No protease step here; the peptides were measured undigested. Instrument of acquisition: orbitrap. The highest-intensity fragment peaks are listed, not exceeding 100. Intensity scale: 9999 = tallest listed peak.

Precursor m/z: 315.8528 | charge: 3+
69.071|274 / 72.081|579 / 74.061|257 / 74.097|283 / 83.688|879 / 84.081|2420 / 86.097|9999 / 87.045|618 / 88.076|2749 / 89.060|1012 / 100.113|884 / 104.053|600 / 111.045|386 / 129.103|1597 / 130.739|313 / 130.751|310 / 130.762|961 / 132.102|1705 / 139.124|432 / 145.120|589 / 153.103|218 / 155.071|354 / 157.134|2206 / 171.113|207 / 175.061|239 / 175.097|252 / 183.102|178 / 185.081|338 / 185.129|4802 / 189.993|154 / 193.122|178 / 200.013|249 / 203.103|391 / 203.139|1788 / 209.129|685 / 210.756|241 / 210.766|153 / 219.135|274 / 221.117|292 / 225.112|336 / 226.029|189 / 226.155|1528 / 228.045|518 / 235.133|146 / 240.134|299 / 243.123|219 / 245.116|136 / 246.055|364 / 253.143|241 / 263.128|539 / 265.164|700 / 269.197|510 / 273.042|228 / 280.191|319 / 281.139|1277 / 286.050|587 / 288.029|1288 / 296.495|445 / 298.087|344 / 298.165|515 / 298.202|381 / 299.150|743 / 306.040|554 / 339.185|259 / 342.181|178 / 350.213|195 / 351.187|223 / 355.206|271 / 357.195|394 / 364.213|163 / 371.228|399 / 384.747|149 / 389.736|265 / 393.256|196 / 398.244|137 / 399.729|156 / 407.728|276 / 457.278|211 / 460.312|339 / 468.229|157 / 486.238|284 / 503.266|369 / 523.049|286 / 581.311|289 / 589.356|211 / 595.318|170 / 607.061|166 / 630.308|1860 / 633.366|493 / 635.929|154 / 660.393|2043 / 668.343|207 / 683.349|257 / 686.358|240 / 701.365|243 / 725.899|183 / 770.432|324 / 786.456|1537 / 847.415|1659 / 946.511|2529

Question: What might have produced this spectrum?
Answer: KPMEKISL (prob. 99%)

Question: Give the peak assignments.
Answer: 84.081 -> immonium K-NH3 | 86.097 -> immonium L/I | 104.053 -> immonium M | 132.102 -> y1 | 209.129 -> b2-NH3 | 219.135 -> y2 | 226.155 -> b2 | 339.185 -> b3-H2O | 355.206 -> b6-H2O 2+ | 357.195 -> b3 | 364.213 -> b6 2+ | 371.228 -> internal-EKI | 407.728 -> b7 2+ | 460.312 -> y4 | 468.229 -> b4-H2O | 486.238 -> b4 | 589.356 -> y5 | 686.358 -> internal-PMEKIS

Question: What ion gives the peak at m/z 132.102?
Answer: The ion y1 gives the peak at m/z 132.102; it corresponds to the last residue (L), charge 1+.

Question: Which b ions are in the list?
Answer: b2, b3, b4, b6 and b7.

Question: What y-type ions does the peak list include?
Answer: y1, y2, y4 and y5.

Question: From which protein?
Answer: DBIRD complex subunit ZNF326 (ZNF326, Q5BKZ1), residues 260 to 267.